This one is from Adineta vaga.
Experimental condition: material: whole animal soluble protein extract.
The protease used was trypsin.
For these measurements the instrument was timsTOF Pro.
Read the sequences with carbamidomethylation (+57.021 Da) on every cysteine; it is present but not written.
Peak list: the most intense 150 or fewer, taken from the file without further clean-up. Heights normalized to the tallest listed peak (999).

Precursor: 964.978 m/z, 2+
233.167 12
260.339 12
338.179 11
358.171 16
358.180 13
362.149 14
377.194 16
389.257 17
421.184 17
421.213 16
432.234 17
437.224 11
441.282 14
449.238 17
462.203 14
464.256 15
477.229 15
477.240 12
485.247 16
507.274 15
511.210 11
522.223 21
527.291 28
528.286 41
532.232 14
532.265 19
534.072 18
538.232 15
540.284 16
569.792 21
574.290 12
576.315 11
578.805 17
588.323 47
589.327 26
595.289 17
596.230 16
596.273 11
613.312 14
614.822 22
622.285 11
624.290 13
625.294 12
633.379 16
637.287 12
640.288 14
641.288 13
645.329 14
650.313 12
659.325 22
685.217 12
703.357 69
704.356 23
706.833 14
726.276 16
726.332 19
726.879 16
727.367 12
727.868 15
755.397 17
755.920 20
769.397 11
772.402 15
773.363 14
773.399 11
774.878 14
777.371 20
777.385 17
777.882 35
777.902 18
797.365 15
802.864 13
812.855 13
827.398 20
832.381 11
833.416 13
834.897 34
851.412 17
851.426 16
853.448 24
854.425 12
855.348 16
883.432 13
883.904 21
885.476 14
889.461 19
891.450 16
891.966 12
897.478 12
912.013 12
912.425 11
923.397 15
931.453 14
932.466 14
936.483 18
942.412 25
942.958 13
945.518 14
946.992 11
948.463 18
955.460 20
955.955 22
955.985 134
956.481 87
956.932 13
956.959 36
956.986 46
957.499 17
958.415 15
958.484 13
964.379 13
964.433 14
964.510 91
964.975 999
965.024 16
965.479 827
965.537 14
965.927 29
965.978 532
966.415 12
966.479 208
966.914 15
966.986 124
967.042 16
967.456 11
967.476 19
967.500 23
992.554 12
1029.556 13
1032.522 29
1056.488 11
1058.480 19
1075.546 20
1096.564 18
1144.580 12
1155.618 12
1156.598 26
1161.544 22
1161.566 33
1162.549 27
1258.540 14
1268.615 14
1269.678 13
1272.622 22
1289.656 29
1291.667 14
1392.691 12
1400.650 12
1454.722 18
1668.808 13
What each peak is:
- y(2) +YR, 338.18
- y(4) +LH, 588.32
- y(5) +D, 703.36
- y(6) +E, 832.38
- y(7) +V, 931.45
- y(8) +T, 1032.52
- y(9) +E, 1161.54
- y(10) +K, 1289.66
- y(10)^2+, 645.33
- y(12)^2+ +TY, 777.39
- y(13) +D, 1668.81
- y(13)^2+, 834.90
- y(14)^2+ +L, 891.45
- b(4), 477.23
- b(5) +Y, 640.29
- b(12), 1454.72
- b(12)^2+, 727.87
- y(10)-17, 1272.62
- b(3)-18, 358.18
- b(5)-18, 622.29
- b(9)-18^2+, 540.28
- a(2), 233.17
- a(4), 449.24
- precursor-18^2+, 955.99
- precursor^2+, 964.98
- y(4) 13C, 589.33
- y(5) 13C, 704.36
- precursor-18^2+ 13C, 956.48
- precursor-18^2+ 13C2, 956.99
- precursor^2+ 13C, 965.48
- precursor^2+ 13C2, 965.98
- precursor^2+ 13C3, 966.48
- y(9) 13C, 1162.55
Match: FLDTYKETVEDLHYR (confidence 0.99)
Formula: C88H129N21O28
Calculated mass: 1927.9316 Da
Matched intensity: 62%
Observed mass: 1927.941 Da